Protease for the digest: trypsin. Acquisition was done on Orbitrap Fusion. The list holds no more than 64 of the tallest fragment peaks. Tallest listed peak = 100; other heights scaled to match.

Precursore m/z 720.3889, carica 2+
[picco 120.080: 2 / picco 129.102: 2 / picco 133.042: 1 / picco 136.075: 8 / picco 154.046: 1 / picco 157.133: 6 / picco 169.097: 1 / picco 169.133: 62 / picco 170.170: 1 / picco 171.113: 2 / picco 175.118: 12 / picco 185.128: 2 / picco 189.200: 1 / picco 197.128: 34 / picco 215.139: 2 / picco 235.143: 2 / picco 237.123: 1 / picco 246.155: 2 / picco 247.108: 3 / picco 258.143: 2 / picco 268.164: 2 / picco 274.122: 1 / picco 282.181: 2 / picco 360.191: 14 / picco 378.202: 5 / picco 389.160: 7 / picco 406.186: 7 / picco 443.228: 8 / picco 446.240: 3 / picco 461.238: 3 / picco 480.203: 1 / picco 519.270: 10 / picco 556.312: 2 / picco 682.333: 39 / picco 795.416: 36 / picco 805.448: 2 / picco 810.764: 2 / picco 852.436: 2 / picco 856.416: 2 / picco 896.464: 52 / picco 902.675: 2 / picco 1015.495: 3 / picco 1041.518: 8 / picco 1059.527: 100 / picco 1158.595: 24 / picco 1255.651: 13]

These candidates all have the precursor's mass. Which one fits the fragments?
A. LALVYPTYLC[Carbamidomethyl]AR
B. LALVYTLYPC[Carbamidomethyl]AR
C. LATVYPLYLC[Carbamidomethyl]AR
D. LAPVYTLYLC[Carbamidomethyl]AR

D: LAPVYTLYLC[Carbamidomethyl]AR. b and y ions that find a matching peak: 7 for A, 5 for B, 8 for C and 12 for D.

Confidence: 0.99
Annotated peaks:
133.042 imm C(cam)
136.075 imm Y
157.133 a2
169.097 internal AP
169.133 internal PV-CO
175.118 y1
185.128 b2
197.128 internal PV
215.139 internal TL
246.155 y2
268.164 internal APV
274.122 internal LC[Carbamidomethyl]
282.181 b3
360.191 internal PVY
378.202 internal YTL
389.160 y3-NH3
406.186 y3
461.238 internal PVYT
519.270 y4
682.333 y5
795.416 y6
896.464 y7
1041.518 y8-H2O
1059.527 y8
1158.595 y9
1255.651 y10